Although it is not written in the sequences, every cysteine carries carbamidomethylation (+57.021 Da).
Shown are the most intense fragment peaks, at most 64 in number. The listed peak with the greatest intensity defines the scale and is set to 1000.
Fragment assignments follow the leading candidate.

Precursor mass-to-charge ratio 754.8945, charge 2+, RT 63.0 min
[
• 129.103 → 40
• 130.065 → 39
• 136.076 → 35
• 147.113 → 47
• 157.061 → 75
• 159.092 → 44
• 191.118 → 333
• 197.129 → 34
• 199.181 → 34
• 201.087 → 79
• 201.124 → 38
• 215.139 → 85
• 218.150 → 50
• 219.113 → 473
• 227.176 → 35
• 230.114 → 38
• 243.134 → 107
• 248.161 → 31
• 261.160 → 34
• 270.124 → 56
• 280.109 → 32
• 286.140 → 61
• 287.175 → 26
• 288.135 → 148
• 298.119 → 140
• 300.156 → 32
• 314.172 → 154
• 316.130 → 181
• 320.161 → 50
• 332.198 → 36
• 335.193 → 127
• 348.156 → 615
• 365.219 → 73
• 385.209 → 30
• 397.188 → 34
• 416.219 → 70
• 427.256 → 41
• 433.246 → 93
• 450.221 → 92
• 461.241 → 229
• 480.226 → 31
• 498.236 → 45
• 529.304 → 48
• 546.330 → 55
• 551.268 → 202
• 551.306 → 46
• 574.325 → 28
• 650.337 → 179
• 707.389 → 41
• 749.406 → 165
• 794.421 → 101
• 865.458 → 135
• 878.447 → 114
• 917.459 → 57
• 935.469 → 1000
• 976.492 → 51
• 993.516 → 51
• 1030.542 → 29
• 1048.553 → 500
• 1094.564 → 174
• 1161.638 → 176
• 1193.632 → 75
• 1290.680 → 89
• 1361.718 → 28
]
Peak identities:
129.103,y1-H2O
147.113,y1
191.118,a2
199.181,LL-CO internal
201.087,AE internal
201.124,VT internal
215.139,EL-CO internal
219.113,b2
227.176,LL internal
243.134,EL internal
248.161,y2
286.140,GEV internal
300.156,LGE internal
314.172,AEL internal
320.161,a3
335.193,y3
348.156,b3
385.209,GEVV internal
427.256,AELL internal
433.246,a4
450.221,y4
461.241,b4
546.330,a5
551.268,y5
574.325,b5
650.337,y6
749.406,y7
878.447,y8
917.459,y9-H2O
935.469,y9
1030.542,y10-H2O
1048.553,y10
1161.638,y11
1290.680,y12
1361.718,y13
ID: FAELLGEVVTN[Deamidated]STK
Match confidence: confident
Other possibilities: nothing close
Modifications: deamidation on N11
Molecular formula: C67H109N15O24
Calculated mass: 1507.7770 Da
Precursor error: -1.7 ppm
Backbone bonds with an ion: 13 of 13
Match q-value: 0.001
Precursor neutral mass: 1507.774 Da
Stretches of unproven order: none

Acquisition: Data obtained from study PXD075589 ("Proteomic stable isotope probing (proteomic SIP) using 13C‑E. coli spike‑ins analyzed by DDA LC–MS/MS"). The sample: organism: mouse gut microbiome with Escherichia coli spike-in; material: feces peptides spiked with E. coli peptides; treatment: 13C-labeled E. coli peptide spike-in; dose: 2 atom% 13C. Enzymatic digestion was performed using trypsin. Fragmentation was carried out by HCD, with Orbitrap Fusion as the instrument.